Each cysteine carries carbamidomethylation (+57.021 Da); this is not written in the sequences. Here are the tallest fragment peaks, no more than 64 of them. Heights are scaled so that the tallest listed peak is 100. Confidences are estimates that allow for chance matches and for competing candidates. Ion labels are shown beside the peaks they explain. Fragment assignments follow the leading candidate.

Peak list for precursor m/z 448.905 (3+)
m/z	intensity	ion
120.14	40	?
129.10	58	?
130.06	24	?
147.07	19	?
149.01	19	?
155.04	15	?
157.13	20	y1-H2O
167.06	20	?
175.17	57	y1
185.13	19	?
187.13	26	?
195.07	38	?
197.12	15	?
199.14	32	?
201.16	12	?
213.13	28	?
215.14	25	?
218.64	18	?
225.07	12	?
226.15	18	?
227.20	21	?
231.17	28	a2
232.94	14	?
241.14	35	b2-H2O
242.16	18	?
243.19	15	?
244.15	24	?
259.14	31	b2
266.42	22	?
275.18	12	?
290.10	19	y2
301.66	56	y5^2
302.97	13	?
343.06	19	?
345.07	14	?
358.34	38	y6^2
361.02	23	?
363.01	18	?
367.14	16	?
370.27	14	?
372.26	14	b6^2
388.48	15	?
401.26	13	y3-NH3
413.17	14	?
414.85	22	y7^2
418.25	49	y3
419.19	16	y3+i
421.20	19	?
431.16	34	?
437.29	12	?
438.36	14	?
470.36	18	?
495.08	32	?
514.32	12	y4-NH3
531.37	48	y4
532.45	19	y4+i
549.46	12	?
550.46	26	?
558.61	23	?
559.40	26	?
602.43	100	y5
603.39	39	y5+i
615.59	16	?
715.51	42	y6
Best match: EEEELIALKDR 99%
Calculated monoisotopic mass: 1343.6933 Da
Bonds covered: 8 of 10
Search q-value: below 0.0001
Taxon: Mus musculus
Neutral mass: 1343.693 Da

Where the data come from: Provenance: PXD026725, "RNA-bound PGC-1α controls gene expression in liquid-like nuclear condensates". The sample under study is from Mus musculus. The protease used was trypsin. Fragment tolerance: 0.5 m/z.